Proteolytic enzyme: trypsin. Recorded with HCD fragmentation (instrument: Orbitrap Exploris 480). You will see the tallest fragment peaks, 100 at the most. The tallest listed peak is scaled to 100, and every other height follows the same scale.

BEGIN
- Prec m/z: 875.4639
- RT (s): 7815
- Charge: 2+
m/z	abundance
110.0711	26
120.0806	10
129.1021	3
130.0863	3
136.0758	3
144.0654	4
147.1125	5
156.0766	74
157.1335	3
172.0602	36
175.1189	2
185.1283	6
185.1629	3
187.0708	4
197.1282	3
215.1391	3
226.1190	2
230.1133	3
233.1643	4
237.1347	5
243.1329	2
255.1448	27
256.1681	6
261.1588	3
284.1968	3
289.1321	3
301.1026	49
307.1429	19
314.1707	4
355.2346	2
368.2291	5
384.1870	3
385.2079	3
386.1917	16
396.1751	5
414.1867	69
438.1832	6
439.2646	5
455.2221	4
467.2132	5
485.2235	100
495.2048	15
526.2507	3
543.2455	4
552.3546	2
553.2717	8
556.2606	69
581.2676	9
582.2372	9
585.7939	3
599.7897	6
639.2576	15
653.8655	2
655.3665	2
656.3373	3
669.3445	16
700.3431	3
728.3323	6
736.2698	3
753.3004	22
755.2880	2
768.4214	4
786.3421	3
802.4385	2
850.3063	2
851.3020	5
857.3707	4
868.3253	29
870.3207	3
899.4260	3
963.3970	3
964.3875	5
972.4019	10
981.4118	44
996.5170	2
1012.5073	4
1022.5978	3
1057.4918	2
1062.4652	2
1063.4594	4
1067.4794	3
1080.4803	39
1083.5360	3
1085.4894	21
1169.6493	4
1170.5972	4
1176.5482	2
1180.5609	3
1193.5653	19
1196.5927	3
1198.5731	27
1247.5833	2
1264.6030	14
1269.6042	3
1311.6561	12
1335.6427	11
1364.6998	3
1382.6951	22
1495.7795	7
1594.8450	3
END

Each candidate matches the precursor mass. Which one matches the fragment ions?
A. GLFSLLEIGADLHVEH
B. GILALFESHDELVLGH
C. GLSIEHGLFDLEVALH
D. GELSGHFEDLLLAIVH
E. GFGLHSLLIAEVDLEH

D
How many b and y ions match? 3 for A, 5 for B, 5 for C, 22 for D and 2 for E.

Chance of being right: 99%
Peak identities: imm. H 110.0711, imm. F 120.0806, y1 156.0766, b2 187.0708, y2-H2O 237.1347, y2 255.1448, int AIV 284.1968, y3 368.2291, y4 439.2646, b10²⁺ 543.2455, y5 552.3546, a6 553.2717, b6 581.2676, b11²⁺ 599.7897, y11²⁺ 653.8655, b12²⁺ 656.3373, a7 700.3431, b7 728.3323, b8 857.3707, b9 972.4019, y9 1022.5978, a10 1057.4918, b10-H2O 1067.4794, b10 1085.4894, y10 1169.6493, b11-H2O 1180.5609, b11 1198.5731, b12 1311.6561, b13 1382.6951, b14 1495.7795, b15 1594.8450